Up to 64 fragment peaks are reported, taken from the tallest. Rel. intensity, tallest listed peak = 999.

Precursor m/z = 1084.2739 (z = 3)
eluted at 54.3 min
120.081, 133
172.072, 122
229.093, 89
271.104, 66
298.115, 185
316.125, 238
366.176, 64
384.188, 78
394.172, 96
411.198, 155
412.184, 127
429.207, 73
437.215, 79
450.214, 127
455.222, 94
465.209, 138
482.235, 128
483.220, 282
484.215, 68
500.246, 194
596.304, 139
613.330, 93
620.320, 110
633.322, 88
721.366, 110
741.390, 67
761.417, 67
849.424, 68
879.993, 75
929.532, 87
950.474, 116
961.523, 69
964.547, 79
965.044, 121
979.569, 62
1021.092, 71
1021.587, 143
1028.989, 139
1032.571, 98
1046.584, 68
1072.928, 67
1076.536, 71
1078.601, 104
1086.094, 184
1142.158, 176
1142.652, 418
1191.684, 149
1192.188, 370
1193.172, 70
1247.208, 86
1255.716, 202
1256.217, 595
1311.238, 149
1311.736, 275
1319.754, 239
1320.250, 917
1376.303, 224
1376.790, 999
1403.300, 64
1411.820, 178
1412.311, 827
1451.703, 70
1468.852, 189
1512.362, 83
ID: NGGSLALQQVLELAVLRDDLIASLKNTEAAK (99%)
Elemental formula: C141H244N40O47
Backbone bonds with an ion: 15 of 30
Observed mass: 3249.800 Da
Annotated peaks:
| m/z | ion |
|---|---|
| 633.322 | y6 |
| 761.417 | y7 |
| 961.523 | y9 |
| 1032.571 | y10 |
| 964.547 | y18++ |
| 1021.092 | y19++ |
| 1142.158 | y21++ |
| 1191.684 | y22++ |
| 1255.716 | y23++ |
| 1319.754 | y24++ |
| 1376.303 | y25++ |
| 1411.820 | y26++ |
| 172.072 | b2 |
| 229.093 | b3 |
| 316.125 | b4 |
| 429.207 | b5 |
| 500.246 | b6 |
| 613.330 | b7 |
| 741.390 | b8 |
| 1247.208 | y23-NH3++ |
| 1311.238 | y24-NH3++ |
| 1403.300 | y26-NH3++ |
| 298.115 | b4-H2O |
| 411.198 | b5-H2O |
| 412.184 | b5-NH3 |
| 482.235 | b6-H2O |
| 483.220 | b6-NH3 |
| 596.304 | b7-NH3 |
| 1078.601 | prec-NH3+++ |
| 965.044 | y18++ isotope |
| 1021.587 | y19++ isotope |
| 1142.652 | y21++ isotope |
| 1192.188 | y22++ isotope |
| 1311.736 | y24-NH3++ isotope |
Likely co-fragmented peptide: AAVTADEIAETAQFFSFGTNDLTQTGLGMSR, charge 3, m/z 1083.85; its peaks: y4 450.214, y6 620.320, y7 721.366, y8 849.424, y9 950.474

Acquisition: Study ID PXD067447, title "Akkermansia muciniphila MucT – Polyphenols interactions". The sample was taken from Akkermansia muciniphila ATCC BAA-835. Sample conditions: strain: MucT (ATCC BAA-835); material: cells; medium: basal medium; treatment: vehicle control; time: 12 h. The protease used was trypsin. For these measurements the instrument was Orbitrap Exploris 480 and fragmentation was done by HCD.